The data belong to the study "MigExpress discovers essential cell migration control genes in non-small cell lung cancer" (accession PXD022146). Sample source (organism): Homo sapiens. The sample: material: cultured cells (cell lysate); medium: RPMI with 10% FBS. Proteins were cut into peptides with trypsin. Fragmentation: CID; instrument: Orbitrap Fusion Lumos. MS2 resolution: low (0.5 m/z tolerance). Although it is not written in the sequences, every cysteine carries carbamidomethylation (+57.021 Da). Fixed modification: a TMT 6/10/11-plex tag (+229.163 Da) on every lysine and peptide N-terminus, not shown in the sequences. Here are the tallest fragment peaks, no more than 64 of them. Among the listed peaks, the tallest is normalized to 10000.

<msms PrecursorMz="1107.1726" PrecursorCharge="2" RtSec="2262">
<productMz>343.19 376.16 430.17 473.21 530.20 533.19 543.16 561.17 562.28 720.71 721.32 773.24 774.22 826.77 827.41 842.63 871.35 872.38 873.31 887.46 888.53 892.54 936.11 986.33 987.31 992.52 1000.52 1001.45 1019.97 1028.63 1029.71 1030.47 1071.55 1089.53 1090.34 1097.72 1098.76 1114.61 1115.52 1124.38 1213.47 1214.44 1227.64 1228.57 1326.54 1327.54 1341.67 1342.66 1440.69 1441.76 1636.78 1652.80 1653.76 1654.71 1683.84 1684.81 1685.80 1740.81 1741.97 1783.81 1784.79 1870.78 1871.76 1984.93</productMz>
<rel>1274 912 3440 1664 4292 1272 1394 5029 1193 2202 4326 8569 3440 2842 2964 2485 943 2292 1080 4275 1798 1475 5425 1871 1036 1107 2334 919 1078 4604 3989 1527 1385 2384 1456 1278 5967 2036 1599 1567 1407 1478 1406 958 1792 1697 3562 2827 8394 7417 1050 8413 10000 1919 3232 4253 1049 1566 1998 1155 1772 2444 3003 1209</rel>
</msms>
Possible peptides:
#1 ISMPDVNLNLKGPK (confidence 99%)
Molecular formula: C91[13C]12H176N21[15N]3O26S; Precursor mass error: +3.8 ppm; Bond coverage: 12 of 13; Protein's organism: Homo sapiens
Ions assigned: 343.19 b(1) | 376.16 y(1) | 430.17 b(2) | 473.21 y(2) | 530.20 y(3) | 533.19 a(3) | 543.16 b(3)-H2O | 561.17 b(3) | 562.28 b(3) isotope | 721.32 y(9)++ | 773.24 b(5) | 774.22 b(5) isotope | 827.41 y(11)++ | 872.38 b(6) | 873.31 b(6) isotope | 887.46 y(4) | 888.53 y(4) isotope | 892.54 y(12)++ | 936.11 y(13)++ | 986.33 b(7) | 987.31 b(7) isotope | 1000.52 y(5) | 1001.45 y(5) isotope | 1114.61 y(6) | 1115.52 y(6) isotope | 1213.47 b(9) | 1227.64 y(7) | 1228.57 y(7) isotope | 1326.54 b(10) | 1327.54 b(10) isotope | 1341.67 y(8) | 1342.66 y(8) isotope | 1440.69 y(9) | 1441.76 y(9) isotope | 1652.80 y(11) | 1653.76 y(11) isotope | 1683.84 b(11) | 1740.81 b(12) | 1741.97 b(12) isotope | 1783.81 y(12)